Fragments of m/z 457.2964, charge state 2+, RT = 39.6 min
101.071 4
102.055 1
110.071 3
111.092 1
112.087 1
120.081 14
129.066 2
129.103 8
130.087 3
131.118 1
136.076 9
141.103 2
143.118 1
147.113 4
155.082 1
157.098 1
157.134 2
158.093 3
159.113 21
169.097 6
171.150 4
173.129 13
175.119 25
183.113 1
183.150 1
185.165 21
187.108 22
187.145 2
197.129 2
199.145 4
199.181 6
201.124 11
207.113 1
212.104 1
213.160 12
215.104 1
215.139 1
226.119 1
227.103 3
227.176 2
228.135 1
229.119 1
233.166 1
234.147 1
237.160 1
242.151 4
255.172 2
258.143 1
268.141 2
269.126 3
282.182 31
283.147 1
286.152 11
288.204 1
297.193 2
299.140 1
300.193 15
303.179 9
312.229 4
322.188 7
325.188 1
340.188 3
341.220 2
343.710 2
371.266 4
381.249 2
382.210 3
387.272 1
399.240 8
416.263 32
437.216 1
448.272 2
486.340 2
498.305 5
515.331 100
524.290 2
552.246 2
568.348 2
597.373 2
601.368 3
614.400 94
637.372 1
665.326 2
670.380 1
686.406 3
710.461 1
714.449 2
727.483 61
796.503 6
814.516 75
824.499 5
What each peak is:
175.119: y1 +R
303.179: y2 +Q
416.263: y3 +L
515.331: y4 +V
614.400: y5 +V
727.483: y6 +L
814.516: y7 +S
187.108: b2 +VS
300.193: b3 +L
158.093: y1-NH3
286.152: y2-NH3
399.240: y3-NH3
498.305: y4-NH3
597.373: y5-NH3
710.461: y6-NH3
796.503: y7-H2O
169.097: b2-H2O
282.182: b3-H2O
381.249: b4-H2O
159.113: a2
171.150: int VV-CO
173.129: int SL-CO
183.113: int SL-H2O
185.165: int LV-CO
199.145: int VV
201.124: int SL
213.160: int LV
242.151: int LQ
312.229: int LVV
341.220: int VLQ
101.071: immonium Q
112.087: immonium R-NH3
Interpretation: VSLVVLQR
Reliability: 99%
Mods: none | Chemical formula: C41H76N12O11 | Cleavages seen: 7 of 7 | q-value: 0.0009 | Measured neutral mass: 912.578 Da

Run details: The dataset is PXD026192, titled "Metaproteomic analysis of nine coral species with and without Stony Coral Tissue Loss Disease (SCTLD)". Protein cleavage by trypsin. Instrument of acquisition: Orbitrap Fusion Lumos.